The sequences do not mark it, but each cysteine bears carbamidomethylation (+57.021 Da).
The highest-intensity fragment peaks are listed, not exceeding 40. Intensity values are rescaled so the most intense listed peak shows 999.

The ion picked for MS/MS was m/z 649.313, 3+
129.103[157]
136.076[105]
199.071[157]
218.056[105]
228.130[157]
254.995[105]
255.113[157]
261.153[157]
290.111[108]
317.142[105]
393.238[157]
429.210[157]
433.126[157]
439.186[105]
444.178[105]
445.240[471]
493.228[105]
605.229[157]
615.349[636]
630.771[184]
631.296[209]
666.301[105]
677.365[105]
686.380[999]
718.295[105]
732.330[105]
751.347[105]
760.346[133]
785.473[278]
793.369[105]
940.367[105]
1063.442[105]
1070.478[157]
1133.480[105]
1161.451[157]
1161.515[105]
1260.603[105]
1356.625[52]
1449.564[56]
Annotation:
ion	m/z
y2	261.153
y4	445.240
y6	615.349
y7	686.380
b12^2	630.771
b13^2	666.301
b15^2	751.347
y1-H2O	129.103
Ranked matches:
#1 GKDECGIESNAVAGLPSNK [60%]
#2 other [40%]

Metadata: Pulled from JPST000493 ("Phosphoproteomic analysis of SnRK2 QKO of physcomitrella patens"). Peptides were produced with trypsin as the protease. Mass spectrometer used: TripleTOF 5600.